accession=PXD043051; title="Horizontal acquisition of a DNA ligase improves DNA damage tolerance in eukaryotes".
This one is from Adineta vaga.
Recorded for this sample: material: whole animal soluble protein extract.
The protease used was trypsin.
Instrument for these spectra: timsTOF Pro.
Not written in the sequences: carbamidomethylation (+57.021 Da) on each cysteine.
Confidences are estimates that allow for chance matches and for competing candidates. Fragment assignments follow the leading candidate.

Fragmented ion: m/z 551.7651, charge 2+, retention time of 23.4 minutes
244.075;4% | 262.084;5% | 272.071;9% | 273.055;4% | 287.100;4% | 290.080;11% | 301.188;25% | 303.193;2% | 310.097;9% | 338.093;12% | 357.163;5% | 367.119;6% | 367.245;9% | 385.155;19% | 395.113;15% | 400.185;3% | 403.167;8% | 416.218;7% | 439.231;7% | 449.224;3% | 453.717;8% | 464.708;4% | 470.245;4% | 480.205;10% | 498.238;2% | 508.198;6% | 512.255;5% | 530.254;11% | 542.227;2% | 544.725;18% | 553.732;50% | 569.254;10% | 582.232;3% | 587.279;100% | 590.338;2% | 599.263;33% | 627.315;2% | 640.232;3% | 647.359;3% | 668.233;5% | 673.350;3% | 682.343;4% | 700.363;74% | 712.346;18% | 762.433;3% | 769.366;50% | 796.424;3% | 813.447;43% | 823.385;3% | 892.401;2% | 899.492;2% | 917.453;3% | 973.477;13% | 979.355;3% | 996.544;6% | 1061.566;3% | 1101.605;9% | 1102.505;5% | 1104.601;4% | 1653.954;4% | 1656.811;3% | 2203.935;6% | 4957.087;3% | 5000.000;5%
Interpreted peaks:
m/z 262.084: a2
m/z 272.071: b2-18
m/z 287.100: int(GND)
m/z 290.080: b2
m/z 301.188: y3
m/z 385.155: b3-18
m/z 400.185: int(IGND)
m/z 403.167: b3
m/z 416.218: y4
m/z 498.238: b4-18
m/z 530.254: y5
m/z 587.279: y6
m/z 682.343: y7-18
m/z 700.363: y7
m/z 796.424: y8-17
m/z 813.447: y8
m/z 973.477: y9
Peptide matches: {"ECLIGNDPGK": "99%"}
Calculated mass: 1101.5125 Da | Precursor error: +2.9 ppm | Backbone bonds with an ion: 7 of 9 | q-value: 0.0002